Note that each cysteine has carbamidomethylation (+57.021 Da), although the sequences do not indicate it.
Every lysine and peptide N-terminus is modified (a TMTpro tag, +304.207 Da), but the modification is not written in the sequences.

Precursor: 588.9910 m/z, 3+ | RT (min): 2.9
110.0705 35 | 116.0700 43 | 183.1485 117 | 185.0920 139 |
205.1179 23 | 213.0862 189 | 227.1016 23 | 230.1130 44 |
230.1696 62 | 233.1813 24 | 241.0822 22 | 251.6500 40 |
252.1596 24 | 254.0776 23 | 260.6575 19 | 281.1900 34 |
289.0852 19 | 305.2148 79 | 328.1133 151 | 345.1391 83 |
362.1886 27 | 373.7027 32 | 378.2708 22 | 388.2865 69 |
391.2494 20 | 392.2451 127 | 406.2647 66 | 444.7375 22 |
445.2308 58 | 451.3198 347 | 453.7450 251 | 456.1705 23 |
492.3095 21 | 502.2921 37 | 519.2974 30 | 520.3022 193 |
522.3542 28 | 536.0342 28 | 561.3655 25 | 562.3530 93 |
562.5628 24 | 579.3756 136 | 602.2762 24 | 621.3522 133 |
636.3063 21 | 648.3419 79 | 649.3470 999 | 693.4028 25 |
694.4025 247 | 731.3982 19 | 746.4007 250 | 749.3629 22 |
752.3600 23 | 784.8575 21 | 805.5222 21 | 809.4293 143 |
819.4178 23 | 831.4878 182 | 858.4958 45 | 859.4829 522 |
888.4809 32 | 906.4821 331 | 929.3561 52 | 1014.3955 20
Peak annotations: [(451.3198, "y1 +K"), (579.3756, "y2 +Q"), (694.4025, "y3 +D"), (809.4293, "y4 +D"), (906.4821, "y5 +P"), (453.7450, "y5(2+)"), (392.2451, "b1 +S"), (520.3022, "b2 +Q"), (649.3470, "b3 +E"), (746.4007, "b4 +P"), (859.4829, "b5 +I"), (561.3655, "y2-18"), (562.3530, "y2-17"), (888.4809, "y5-18"), (444.7375, "y5-18(2+)"), (445.2308, "y5-17(2+)"), (502.2921, "b2-18"), (492.3095, "a2"), (621.3522, "a3"), (831.4878, "a5"), (185.0920, "internal PD-28"), (213.0862, "internal PD"), (227.1016, "internal EP"), (328.1133, "internal PDD"), (456.1705, "internal PDDQ"), (305.2148, "whole tag")]
Leading candidate: SQEPIPDDQK - 0.99
Mass error: -2.2 ppm | Cleavages seen: 9 of 9 | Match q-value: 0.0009 | Protein: Protein LYRIC (MTDH, Q86UE4) | Position in protein: 415-424

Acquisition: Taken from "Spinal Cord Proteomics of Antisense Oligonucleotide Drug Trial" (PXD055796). The biological source of the sample is Homo sapiens. Sample conditions: run type: fraction series; material: spinal cord tissue; extract: high-pH reversed-phase peptide fraction; fraction: 43. Protease used: trypsin. The measurements used Orbitrap Astral as the mass spectrometer and HCD for fragmentation.